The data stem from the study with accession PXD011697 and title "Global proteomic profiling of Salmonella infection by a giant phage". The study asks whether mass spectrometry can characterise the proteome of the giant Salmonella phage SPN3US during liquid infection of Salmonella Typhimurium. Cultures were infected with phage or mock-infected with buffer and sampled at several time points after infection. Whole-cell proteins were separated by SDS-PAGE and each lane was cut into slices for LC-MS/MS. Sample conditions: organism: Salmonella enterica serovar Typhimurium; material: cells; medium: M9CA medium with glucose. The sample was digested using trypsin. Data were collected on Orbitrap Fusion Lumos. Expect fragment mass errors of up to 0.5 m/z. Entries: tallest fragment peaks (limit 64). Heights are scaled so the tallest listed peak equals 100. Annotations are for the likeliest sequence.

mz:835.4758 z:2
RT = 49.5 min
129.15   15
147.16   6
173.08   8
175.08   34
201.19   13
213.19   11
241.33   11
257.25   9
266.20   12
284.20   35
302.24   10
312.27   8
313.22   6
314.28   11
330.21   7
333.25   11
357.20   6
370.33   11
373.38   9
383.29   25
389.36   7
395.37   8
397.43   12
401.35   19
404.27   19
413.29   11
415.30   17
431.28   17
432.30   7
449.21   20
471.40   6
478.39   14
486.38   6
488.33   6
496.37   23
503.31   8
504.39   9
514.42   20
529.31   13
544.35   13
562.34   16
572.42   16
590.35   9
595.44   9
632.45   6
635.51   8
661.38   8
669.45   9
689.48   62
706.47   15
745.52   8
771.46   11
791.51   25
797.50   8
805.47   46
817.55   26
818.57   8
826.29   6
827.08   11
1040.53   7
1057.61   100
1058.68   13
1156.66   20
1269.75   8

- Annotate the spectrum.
  147.16 y1, 389.36 y3, 504.39 y4, 632.45 y5, 745.52 y6, 1057.61 y9, 529.31 y9(2+), 1156.66 y10, 1269.75 y11, 635.51 y11(2+), 201.19 b2, 302.24 b3, 401.35 b4, 514.42 b5, 797.50 b8, 129.15 y1-H2O, 1040.53 y9-NH3, 284.20 b3-H2O, 383.29 b4-H2O, 496.37 b5-H2O, 595.44 b6-H2O, 173.08 a2, 373.38 a4, 1058.68 y9 M+1

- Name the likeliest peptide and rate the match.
  1. VTTVLVPSQLQDKNK | high, 99%

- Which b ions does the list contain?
  b2, b3, b4, b5 and b8.

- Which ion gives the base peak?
  m/z 1057.61 is due to y9, that is, the last 9 residues (PSQLQDKNK), charge 1+.

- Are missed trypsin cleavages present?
  The count is 1, after K13.

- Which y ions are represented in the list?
  y1, y3, y4, y5, y6, y9, y10 and y11.